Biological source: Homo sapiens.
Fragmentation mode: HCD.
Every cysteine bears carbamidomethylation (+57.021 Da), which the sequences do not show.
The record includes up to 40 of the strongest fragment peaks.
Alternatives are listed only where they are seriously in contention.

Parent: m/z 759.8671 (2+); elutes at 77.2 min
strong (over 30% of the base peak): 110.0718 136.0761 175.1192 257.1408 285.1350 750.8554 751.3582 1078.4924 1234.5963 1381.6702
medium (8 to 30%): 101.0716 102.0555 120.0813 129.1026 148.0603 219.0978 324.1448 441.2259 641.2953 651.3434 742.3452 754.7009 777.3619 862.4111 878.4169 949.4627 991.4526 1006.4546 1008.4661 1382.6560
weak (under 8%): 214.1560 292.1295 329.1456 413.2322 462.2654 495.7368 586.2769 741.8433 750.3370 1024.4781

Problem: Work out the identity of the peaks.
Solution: 175.12 is y1; 462.27 is y4; 777.36 is y7; 878.42 is y8; 949.46 is y9; 1078.49 is y10; 1234.60 is y12; 1381.67 is y13; 285.14 is b2; 441.23 is b4; 641.30 is b6; 742.35 is b7; 324.14 is b3-18; 257.14 is a2; 413.23 is a4; 750.86 is prec-18^2; 751.36 is prec-17^2; 102.06 is immonium E; 110.07 is immonium H; 120.08 is immonium F

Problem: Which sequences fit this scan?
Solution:
  HFGVEATGEESSIR (0.99)